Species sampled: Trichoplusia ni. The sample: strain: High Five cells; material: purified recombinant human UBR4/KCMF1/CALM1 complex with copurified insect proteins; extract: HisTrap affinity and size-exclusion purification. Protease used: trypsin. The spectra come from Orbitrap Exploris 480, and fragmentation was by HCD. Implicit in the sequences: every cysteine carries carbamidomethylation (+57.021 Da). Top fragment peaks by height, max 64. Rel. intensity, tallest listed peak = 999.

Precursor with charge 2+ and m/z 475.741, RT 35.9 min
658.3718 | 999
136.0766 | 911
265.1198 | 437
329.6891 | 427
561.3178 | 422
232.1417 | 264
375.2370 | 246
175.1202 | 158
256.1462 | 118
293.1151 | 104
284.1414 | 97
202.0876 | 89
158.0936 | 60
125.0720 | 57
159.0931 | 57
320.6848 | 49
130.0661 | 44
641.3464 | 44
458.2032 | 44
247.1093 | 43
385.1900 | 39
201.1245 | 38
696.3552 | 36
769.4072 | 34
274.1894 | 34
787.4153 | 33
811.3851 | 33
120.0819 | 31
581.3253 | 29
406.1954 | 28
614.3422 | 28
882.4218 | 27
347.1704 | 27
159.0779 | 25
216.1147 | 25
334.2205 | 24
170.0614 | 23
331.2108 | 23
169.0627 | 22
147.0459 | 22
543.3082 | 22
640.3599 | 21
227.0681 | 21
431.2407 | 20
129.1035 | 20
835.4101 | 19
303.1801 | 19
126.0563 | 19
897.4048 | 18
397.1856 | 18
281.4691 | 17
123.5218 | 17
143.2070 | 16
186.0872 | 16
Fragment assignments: 175.1202 y1 +R, 274.1894 y2 +V, 375.2370 y3 +T, 561.3178 y4 +W, 658.3718 y5 +P, 329.6891 y5²⁺, 787.4153 y6 +E, 293.1151 b2 +YE, 158.0936 y1-NH3, 543.3082 y4-H2O, 640.3599 y5-H2O, 641.3464 y5-NH3, 320.6848 y5-H2O²⁺, 769.4072 y6-H2O, 265.1198 a2, 201.1245 internal-TV, 256.1462 internal-PW-CO, 284.1414 internal-PW, 385.1900 internal-PWT, 136.0766 immonium Y, 159.0931 immonium W
Shortlist:
- YEPWTVR, 0.99
Mods: none | Elemental formula: C45H63N11O12 | Calculated monoisotopic mass: 949.4658 Da | Backbone bonds with an ion: 6 of 6 | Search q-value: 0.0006 | Source protein: Protein 4.1 homolog isoform X1 (LOC113494423, A0A7E5VJS5) | Location: 98-104 | Neutral mass: 949.467 Da | Order not fixed by the main ion series: none